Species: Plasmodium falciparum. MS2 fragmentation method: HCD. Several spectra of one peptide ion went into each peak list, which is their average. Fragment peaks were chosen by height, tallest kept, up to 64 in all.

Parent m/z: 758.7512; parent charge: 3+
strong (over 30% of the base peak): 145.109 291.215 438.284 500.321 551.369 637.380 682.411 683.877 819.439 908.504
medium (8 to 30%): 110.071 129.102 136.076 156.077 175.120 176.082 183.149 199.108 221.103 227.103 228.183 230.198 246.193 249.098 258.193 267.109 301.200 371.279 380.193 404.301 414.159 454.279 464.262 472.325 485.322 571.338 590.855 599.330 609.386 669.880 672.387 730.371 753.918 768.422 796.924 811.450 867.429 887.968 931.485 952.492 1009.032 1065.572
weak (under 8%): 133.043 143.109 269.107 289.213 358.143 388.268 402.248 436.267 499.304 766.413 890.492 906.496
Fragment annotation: y1 +K(+144.10) at 291.215, y2 +F at 438.284, y3 +L at 551.369, y4 +M at 682.411, y5 +E at 811.450, y6 +P at 908.504, y7²⁺ +K(+144.10) at 590.855, y8²⁺ +Y at 672.387, y9²⁺ +Y at 753.918, y10²⁺ +M at 819.439, y11²⁺ +H at 887.968, y12²⁺ +E at 952.492, y13²⁺ +L at 1009.032, b1 +(+144.10)-I at 258.193, b2 +L at 371.279, b3 +E at 500.321, b4 +H at 637.380, b5 +M at 768.422, b6 +Y at 931.485, b8²⁺ +YK(+144.10) at 683.877, b10²⁺ +PE at 796.924, y6-H2O at 890.492, a1 at 230.198, a3 at 472.325, a4 at 609.386, int PE-CO at 199.108, int PE at 227.103, int EH-H2O at 249.098, int EH at 267.109, int HM at 269.107, int PEM at 358.143, int LEH at 380.193, int YK(+144.10) at 436.267, int K(+144.10)PE at 499.304, int YYK(+144.10) at 599.330, int MYYK(+144.10) at 730.371, immonium H at 110.071, immonium Y at 136.076, whole tag at 145.109
Top hit: (+144.10)-ILEHMYYK(+144.10)PEMLFK(+144.10), 99%
Modifications: an iTRAQ 4-plex tag on the N-terminus, an iTRAQ 4-plex tag on K8 and an iTRAQ 4-plex tag on K14
Theoretical neutral mass: 2273.2318 Da